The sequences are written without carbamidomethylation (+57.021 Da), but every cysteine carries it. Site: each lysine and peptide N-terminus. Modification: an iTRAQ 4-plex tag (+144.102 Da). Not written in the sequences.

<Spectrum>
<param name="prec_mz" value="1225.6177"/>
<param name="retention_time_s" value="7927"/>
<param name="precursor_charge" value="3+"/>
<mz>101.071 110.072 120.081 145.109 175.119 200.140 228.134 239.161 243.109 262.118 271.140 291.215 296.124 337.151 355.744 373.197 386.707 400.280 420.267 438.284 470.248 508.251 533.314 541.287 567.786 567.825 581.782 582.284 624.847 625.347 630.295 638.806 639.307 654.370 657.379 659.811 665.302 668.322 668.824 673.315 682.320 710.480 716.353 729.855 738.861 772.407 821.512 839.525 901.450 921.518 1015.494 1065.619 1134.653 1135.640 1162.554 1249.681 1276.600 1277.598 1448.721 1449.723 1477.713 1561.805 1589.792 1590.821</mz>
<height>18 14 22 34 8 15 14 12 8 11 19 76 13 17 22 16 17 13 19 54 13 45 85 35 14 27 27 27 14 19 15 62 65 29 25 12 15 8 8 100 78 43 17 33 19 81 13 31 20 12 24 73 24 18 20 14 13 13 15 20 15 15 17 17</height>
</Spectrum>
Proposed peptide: VRQEDENFNSLLQNGVNLNNS[+79.9663]PEEKFK (99%)
Modifications: phosphorylation on S21
Mass error: +5.7 ppm
From protein: Erbin (Erbin, Q80TH2)
Residues: 692-718
Measured neutral mass: 3673.831 Da
Order taken from the database: V1-R2, Q3-E4, Q13-S21, P22-E23
Labelled peaks: b10-H2O++ = 673.315, y6++ = 533.314, b5 = 772.407, b10++ = 682.320, y1 = 291.215, y6 = 1065.619, b9++ isotope = 639.307, b9++ = 638.806, y2 = 438.284, b7++ = 508.251, y3 = 710.480, intact tag = 145.109, b11-H2O++ = 729.855, y4 = 839.525, y7-H3PO4++ = 567.825, b8++ isotope = 582.284, b8++ = 581.782, b4 = 657.379, b7 = 1015.494, Imm-F = 120.081, y3++ = 355.744, b6 = 901.450, b8 = 1162.554, y4++ = 420.267, int(NGV) = 271.140, y8-H3PO4++ isotope = 625.347, b11++ = 738.861, Imm-Q = 101.071, b12 = 1589.792, b5++ = 386.707, int(NL-CO) = 200.140, b9-NH3++ = 630.295, a12 = 1561.805, y8-H3PO4++ = 624.847, int(NL) = 228.134, b9 isotope = 1277.598, b9 = 1276.600, b2 = 400.280, y4-H2O = 821.512, int(NF) = 262.118, int(QN) = 243.109

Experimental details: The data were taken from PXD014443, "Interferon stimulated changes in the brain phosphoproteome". Sample origin: Mus musculus. Experimental condition: material: primary astrocytes; extract: singly phosphorylated peptides; fraction: 2. The digest was prepared with trypsin. Run on Q Exactive.